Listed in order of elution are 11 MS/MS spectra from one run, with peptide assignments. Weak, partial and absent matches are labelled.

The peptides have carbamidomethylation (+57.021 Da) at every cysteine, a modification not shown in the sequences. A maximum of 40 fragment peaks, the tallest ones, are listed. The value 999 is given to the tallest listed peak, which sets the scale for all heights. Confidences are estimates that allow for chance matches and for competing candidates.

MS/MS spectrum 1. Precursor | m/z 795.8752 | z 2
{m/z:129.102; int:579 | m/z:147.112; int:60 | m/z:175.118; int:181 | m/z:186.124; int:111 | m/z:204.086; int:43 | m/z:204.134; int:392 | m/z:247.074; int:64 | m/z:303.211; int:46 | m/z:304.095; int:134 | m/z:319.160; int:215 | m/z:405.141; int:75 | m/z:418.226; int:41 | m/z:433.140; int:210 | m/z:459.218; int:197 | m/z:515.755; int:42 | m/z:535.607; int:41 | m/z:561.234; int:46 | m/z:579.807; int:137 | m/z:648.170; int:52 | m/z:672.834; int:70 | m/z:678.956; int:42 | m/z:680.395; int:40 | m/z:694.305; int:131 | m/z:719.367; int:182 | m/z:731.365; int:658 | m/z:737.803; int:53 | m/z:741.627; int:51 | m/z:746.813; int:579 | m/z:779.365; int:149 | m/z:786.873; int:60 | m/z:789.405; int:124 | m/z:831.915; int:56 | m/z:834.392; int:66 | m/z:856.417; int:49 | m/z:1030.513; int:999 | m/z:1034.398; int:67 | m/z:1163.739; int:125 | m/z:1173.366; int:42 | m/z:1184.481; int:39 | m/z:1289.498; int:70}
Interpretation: MDGEKPVDASEEKR (near certain, 99%)
Assignments: [(175.118, "y1 +R"), (303.211, "y2 +K"), (719.367, "y6"), (834.392, "y7 +D"), (1030.513, "y9 +PV"), (515.755, "y9²⁺"), (579.807, "y10²⁺ +K"), (672.834, "y12²⁺ +GE"), (247.074, "b2 +MD"), (304.095, "b3 +G"), (433.140, "b4 +E"), (561.234, "b5 +K"), (405.141, "a4"), (786.873, "parent-H2O²⁺")]

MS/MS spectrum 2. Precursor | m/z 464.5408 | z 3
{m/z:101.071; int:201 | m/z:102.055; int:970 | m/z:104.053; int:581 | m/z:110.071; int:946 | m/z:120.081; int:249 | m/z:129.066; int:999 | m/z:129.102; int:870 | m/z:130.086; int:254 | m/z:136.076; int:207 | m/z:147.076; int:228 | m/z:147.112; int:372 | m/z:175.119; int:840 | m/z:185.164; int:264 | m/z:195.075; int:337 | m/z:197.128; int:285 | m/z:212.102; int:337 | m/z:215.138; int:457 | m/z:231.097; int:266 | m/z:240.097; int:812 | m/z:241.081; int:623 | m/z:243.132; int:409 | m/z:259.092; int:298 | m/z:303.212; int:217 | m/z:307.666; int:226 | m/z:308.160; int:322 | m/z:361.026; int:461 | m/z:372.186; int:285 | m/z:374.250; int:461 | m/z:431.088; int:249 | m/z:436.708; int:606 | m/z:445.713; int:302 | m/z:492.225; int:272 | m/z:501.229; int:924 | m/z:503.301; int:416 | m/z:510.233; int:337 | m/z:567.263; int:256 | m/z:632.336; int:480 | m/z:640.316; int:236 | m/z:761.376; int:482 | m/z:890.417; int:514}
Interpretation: MDQELAHTSM[Oxidation]GR (toss-up, 60%); anything else (toss-up, 40%)
Assignments: [(175.119, "y1 +R"), (567.263, "y5"), (640.316, "y6-CH4SO"), (101.071, "imm(Q)"), (102.055, "imm(E)"), (104.053, "imm(M)"), (110.071, "imm(H)")]

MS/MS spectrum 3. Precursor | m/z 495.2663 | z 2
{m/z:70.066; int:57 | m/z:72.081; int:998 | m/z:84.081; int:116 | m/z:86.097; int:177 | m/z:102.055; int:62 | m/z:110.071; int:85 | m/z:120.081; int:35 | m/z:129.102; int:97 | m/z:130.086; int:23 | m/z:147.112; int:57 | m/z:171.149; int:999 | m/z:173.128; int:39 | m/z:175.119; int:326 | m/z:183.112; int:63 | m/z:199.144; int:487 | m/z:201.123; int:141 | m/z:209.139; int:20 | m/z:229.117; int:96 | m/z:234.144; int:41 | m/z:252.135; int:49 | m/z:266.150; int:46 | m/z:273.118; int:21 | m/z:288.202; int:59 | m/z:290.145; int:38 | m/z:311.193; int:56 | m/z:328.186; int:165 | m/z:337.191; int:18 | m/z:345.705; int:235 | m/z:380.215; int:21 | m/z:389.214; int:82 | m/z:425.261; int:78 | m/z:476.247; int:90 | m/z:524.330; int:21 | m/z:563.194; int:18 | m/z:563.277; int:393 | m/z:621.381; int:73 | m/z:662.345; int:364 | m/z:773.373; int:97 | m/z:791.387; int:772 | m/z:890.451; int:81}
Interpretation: VVEVSSVDR (near certain, 99%)
Assignments: [(175.119, "y1 +R"), (290.145, "y2 +D"), (389.214, "y3 +V"), (476.247, "y4 +S"), (563.277, "y5 +S"), (662.345, "y6 +V"), (791.387, "y7 +E"), (890.451, "y8 +V"), (199.144, "b2 +VV"), (328.186, "b3 +E"), (273.118, "y2-NH3"), (773.373, "y7-H2O"), (171.149, "a2"), (201.123, "internal-VE-CO"), (229.117, "internal-VE"), (72.081, "imm(V)"), (102.055, "imm(E)")]

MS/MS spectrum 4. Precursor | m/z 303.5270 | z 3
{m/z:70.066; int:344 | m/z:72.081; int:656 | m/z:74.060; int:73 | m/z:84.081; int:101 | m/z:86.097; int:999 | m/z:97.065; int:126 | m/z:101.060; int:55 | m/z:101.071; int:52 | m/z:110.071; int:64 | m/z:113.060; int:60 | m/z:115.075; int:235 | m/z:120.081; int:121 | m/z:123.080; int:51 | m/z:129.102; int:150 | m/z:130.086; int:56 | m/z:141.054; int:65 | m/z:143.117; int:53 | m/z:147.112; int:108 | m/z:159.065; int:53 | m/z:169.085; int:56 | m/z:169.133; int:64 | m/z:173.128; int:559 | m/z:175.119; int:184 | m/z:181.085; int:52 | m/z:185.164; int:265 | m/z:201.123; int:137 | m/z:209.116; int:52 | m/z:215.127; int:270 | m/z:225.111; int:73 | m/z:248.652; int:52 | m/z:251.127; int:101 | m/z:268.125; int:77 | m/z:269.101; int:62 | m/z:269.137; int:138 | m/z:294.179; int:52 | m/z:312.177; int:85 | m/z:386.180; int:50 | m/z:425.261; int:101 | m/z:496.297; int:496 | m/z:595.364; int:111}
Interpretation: LVTVALHR (near certain, 99%)
Assignments: [(175.119, "y1 +R"), (312.177, "y2 +H"), (425.261, "y3 +L"), (496.297, "y4 +A"), (248.652, "y4²⁺"), (595.364, "y5 +V"), (185.164, "a2"), (173.128, "internal-VT-CO"), (201.123, "internal-VT"), (72.081, "imm(V)"), (74.060, "imm(T)"), (86.097, "imm(L/I)"), (110.071, "imm(H)")]

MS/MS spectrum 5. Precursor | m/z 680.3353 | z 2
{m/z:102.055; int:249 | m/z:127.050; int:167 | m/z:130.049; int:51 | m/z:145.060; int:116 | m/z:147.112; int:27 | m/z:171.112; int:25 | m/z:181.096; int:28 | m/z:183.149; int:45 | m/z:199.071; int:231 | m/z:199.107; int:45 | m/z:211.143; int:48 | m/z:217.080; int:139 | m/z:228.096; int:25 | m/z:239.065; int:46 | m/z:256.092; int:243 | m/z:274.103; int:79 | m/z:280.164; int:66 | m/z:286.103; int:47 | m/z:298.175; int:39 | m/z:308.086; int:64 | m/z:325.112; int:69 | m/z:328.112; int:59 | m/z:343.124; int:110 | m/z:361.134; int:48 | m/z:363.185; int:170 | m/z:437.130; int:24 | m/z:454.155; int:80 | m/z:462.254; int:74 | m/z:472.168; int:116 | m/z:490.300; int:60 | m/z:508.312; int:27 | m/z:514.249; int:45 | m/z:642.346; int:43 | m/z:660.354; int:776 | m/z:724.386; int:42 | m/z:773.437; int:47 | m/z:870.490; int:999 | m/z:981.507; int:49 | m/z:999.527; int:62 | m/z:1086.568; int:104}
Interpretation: GSESEPLPTVSEK (near certain, 99%)
Assignments: [(147.112, "y1 +K"), (363.185, "y3 +SE"), (462.254, "y4 +V"), (660.354, "y6 +PT"), (773.437, "y7 +L"), (870.490, "y8 +P"), (999.527, "y9 +E"), (1086.568, "y10 +S"), (145.060, "b2 +GS"), (274.103, "b3 +E"), (361.134, "b4 +S"), (642.346, "y6-H2O"), (127.050, "b2-H2O"), (256.092, "b3-H2O"), (343.124, "b4-H2O"), (472.168, "b5-H2O"), (171.112, "internal-PT-CO"), (181.096, "internal-PT-H2O"), (183.149, "internal-PL-CO"), (199.071, "internal-SE-H2O"), (199.107, "internal-PT"), (211.143, "internal-PL"), (217.080, "internal-SE"), (280.164, "internal-PTV-H2O"), (298.175, "internal-PTV"), (508.312, "internal-PLPTV"), (514.249, "internal-PTVSE"), (102.055, "imm(E)")]

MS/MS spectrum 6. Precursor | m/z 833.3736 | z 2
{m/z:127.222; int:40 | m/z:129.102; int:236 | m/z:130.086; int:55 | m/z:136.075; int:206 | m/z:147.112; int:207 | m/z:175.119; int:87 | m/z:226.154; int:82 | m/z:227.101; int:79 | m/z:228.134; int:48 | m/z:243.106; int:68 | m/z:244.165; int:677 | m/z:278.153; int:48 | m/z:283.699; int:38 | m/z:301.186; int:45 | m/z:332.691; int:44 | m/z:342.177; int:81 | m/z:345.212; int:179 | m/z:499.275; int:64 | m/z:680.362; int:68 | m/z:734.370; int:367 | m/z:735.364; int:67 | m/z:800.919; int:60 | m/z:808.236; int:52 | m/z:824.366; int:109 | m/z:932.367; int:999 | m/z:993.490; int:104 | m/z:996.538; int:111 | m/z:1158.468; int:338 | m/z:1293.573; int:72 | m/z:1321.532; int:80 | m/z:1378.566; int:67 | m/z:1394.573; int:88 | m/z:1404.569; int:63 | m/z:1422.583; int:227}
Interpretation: SREEEWDPEYTPK (very likely, 90%); SEREEWDPEYTPK (long shot, 5%)
The order of two neighbouring residues is in doubt.
Assignments under the best match: [(147.112, "y1 +K"), (244.165, "y2 +P"), (345.212, "y3 +T"), (734.370, "y6 +PEY"), (932.367, "b7"), (1158.468, "b9 +PE"), (1321.532, "b10 +Y"), (1422.583, "b11 +T"), (129.102, "y1-H2O"), (130.086, "y1-NH3"), (226.154, "y2-H2O"), (1404.569, "b11-H2O"), (1394.573, "a11"), (824.366, "parent-H2O²⁺"), (227.101, "internal-PE"), (136.075, "imm(Y)")]

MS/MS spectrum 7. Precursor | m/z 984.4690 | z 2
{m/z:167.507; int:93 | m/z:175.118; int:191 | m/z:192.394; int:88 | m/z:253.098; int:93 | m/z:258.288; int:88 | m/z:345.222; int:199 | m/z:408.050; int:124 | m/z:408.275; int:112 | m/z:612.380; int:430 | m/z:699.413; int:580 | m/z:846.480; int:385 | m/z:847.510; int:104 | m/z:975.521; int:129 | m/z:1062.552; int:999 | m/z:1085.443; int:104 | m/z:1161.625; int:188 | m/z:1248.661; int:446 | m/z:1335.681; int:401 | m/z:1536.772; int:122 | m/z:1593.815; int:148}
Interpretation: GTSEGSNSSVSEFSPGIGIR (near certain, 99%)
Assignments: [(175.118, "y1 +R"), (345.222, "y3 +GI"), (612.380, "y6 +PGI"), (699.413, "y7 +S"), (846.480, "y8 +F"), (975.521, "y9 +E"), (1062.552, "y10 +S"), (1161.625, "y11 +V"), (1248.661, "y12 +S"), (1335.681, "y13 +S"), (1536.772, "y15 +SN")]

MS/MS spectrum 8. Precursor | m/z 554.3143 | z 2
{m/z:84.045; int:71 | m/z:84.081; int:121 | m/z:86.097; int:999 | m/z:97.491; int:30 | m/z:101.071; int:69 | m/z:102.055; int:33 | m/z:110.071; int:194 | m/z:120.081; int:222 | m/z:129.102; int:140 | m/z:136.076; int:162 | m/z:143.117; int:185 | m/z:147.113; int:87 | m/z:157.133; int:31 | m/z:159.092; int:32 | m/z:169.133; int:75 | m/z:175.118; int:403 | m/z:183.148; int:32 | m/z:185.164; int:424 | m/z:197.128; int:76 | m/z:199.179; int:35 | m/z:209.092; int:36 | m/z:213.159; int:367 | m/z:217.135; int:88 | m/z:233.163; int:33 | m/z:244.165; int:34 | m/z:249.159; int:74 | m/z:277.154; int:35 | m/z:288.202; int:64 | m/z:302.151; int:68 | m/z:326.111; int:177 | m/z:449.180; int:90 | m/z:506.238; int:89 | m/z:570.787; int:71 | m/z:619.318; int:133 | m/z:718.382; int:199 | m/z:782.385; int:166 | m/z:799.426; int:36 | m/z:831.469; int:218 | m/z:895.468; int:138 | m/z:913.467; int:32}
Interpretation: VLLYLM[Oxidation]SPR (near certain, 99%)
Assignments: [(175.118, "y1 +R"), (506.238, "y4 +M[Oxidation]SP"), (619.318, "y5 +L"), (782.385, "y6 +Y"), (895.468, "y7 +L"), (213.159, "b2 +VL"), (718.382, "y6-CH4SO"), (831.469, "y7-CH4SO"), (185.164, "a2"), (249.159, "internal-LY-CO"), (277.154, "internal-LY"), (86.097, "imm(L/I)"), (136.076, "imm(Y)")]

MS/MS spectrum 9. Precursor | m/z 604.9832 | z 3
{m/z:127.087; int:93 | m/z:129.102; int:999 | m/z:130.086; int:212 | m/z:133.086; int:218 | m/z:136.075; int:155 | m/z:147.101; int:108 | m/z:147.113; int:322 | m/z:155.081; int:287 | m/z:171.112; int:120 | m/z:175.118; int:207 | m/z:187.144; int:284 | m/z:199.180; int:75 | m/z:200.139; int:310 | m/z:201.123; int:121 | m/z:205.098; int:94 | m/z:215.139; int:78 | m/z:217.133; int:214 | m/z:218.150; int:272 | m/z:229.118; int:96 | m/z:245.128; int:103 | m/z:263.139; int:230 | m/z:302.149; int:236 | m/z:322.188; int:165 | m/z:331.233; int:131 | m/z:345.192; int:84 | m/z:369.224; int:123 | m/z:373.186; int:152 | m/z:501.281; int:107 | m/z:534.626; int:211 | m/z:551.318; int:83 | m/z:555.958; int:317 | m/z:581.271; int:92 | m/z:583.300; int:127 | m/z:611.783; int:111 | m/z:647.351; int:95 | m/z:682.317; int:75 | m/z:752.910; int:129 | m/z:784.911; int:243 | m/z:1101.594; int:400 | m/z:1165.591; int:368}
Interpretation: FPGFAKPGM[Oxidation]EQYLLAK (very likely, 90%)
Assignments: [(147.113, "y1 +K"), (218.150, "y2 +A"), (331.233, "y3 +L"), (1165.591, "y10"), (583.300, "y10²⁺"), (647.351, "y11²⁺ +K"), (784.911, "y14²⁺ +GFA"), (555.958, "y15³⁺ +P"), (245.128, "b2 +FP"), (302.149, "b3 +G"), (129.102, "y1-H2O"), (130.086, "y1-NH3"), (200.139, "y2-H2O"), (201.123, "y2-NH3"), (1101.594, "y10-CH4SO"), (752.910, "y14-CH4SO²⁺"), (217.133, "a2"), (373.186, "internal-PGFA"), (501.281, "internal-PGFAK"), (136.075, "imm(Y)")]

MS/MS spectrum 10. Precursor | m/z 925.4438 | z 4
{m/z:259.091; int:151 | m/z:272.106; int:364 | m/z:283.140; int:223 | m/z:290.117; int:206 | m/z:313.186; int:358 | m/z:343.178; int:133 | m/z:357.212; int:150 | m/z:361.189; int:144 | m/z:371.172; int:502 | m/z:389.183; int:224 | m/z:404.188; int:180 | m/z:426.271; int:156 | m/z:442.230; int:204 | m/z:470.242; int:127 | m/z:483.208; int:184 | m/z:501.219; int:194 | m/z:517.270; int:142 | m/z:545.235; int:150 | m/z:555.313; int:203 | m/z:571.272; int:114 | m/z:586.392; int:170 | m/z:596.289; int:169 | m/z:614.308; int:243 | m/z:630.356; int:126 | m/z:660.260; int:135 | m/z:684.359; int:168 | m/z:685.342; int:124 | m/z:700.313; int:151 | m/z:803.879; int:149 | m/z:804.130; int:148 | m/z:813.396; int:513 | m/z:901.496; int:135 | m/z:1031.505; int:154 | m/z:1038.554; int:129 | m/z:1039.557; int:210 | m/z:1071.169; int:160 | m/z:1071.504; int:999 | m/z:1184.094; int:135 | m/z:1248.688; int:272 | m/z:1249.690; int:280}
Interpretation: MASVVPGQFDDADSSDSENKELQPIHAEDGGVLLK (toss-up, 60%); anything else (toss-up, 40%)
Assignments: [(586.392, "y6"), (901.496, "y9 +AED"), (1038.554, "y10 +H"), (1248.688, "y12 +PI"), (1071.169, "y30³⁺"), (290.117, "b3 +MAS"), (389.183, "b4 +V"), (272.106, "b3-H2O"), (371.172, "b4-H2O"), (470.242, "b5-H2O"), (361.189, "a4"), (283.140, "internal-PGQ"), (357.212, "internal-ASVV"), (545.235, "internal-PGQFD"), (660.260, "internal-PGQFDD"), (1249.690, "y12+i")]

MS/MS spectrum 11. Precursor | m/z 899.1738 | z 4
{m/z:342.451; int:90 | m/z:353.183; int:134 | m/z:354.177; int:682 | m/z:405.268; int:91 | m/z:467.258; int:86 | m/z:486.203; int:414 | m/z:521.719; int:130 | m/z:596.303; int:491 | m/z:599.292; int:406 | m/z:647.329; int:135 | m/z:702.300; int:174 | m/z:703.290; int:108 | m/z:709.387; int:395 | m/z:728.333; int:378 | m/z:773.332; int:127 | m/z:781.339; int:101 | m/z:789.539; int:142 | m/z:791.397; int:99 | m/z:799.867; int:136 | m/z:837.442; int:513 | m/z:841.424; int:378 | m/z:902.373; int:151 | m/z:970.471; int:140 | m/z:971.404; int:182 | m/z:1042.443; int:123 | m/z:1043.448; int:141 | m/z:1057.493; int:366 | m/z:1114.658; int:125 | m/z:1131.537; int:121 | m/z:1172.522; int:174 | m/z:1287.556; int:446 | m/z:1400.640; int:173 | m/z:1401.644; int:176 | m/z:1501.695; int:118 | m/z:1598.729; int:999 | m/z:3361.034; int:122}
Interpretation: QEESEVAESAVPQQLELQPTIDDSELENYFR (very likely, 90%)
Assignments: [(599.292, "y4"), (728.333, "y5 +E"), (841.424, "y6 +L"), (970.471, "y7 +E"), (1057.493, "y8 +S"), (1172.522, "y9 +D"), (1287.556, "y10 +D"), (1400.640, "y11 +I"), (1501.695, "y12 +T"), (1598.729, "y13 +P"), (799.867, "y13²⁺"), (702.300, "b6"), (773.332, "b7 +A"), (902.373, "b8 +E"), (971.404, "b9-H2O"), (1042.443, "b10-H2O"), (354.177, "internal-PQQ"), (467.258, "internal-PQQL"), (596.303, "internal-PQQLE"), (709.387, "internal-PQQLEL"), (1043.448, "b10-H2O+i"), (1401.644, "y11+i")]

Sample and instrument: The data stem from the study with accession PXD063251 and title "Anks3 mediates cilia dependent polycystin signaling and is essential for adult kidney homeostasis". Source organism: Mus musculus. Sample conditions: strain: Pkd1 flox/flox; Pax8rtTA; TetOCre; material: primary kidney cell culture; extract: anti-Anks3 immunoprecipitate, 75 kDa gel band. The protease used was trypsin. For these measurements the instrument was Q Exactive Plus.